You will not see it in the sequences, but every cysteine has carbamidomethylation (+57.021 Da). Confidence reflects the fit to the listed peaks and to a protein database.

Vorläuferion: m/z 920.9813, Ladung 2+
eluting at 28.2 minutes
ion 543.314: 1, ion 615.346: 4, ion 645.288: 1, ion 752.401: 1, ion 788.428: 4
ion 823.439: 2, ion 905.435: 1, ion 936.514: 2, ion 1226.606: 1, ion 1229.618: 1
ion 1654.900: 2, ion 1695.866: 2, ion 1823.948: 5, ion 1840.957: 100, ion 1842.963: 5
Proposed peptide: GETGGKDFIIAHPSANVK (90%)
Calculated mass: 1839.9479 Da
Intensity explained: 87%
Cleavages seen: 6 of 17
Precursor neutral mass: 1839.948 Da
Cleavage: one end was not made by the enzyme
Fragment ions:
mz,ion
1840.96,precursor
615.35,y6
1654.90,y16
823.44,y8
936.51,y9
645.29,b7
1226.61,b12
752.40,y7
905.44,b9

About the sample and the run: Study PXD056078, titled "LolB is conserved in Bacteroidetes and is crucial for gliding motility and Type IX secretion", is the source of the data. Source species: Flavobacterium johnsoniae. Cleavage enzyme: trypsin. Note that the instrument was timsTOF Pro.